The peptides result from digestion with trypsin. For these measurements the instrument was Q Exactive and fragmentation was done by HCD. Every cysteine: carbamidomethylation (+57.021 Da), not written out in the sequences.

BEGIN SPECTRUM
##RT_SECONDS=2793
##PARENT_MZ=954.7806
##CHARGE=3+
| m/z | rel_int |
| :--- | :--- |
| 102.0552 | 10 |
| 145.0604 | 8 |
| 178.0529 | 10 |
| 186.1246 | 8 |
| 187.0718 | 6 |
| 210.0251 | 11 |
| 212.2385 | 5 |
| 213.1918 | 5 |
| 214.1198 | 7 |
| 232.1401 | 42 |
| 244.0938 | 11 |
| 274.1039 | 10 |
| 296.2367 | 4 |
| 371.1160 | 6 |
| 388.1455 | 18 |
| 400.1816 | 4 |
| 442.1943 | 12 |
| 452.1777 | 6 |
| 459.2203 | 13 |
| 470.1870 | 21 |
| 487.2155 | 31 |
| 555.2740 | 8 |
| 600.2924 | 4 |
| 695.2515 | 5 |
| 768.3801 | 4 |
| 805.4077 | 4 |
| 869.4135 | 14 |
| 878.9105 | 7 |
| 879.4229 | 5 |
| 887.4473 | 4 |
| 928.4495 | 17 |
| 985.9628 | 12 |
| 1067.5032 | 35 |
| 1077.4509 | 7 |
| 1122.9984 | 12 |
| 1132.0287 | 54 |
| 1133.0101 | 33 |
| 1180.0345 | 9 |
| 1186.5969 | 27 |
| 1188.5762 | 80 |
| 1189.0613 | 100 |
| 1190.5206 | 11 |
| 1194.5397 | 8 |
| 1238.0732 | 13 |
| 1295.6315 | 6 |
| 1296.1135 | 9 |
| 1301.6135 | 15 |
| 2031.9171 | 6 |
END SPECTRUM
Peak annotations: [(232.1401, "y2 +GR"), (768.3801, "y7"), (869.4135, "y8 +T"), (1186.5969, "y11 +GFI"), (1301.6135, "y12 +D"), (878.9105, "y16++"), (928.4495, "y17++ +V"), (985.9628, "y18++ +D"), (1067.5032, "y19++ +Y"), (1132.0287, "y20++ +E"), (1188.5762, "y21++ +I"), (145.0604, "b2 +SG"), (274.1039, "b3 +E"), (388.1455, "b4 +N"), (487.2155, "b5 +V"), (600.2924, "b6 +I"), (1122.9984, "y20-H2O++"), (1180.0345, "y21-NH3++"), (371.1160, "b4-NH3"), (470.1870, "b5-NH3"), (459.2203, "a5"), (186.1246, "int(NV-CO)"), (187.0718, "int(GE)"), (214.1198, "int(NV)"), (244.0938, "int(EN)"), (400.1816, "int(GENV)"), (102.0552, "E immonium")]
What it could be: {"SGENVIEYDVSRPDDGFITGHNIDGR": "secure"}
Calculated mass: 2861.3216 Da; Error: -0.6 ppm; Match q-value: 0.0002; Observed mass: 2861.320 Da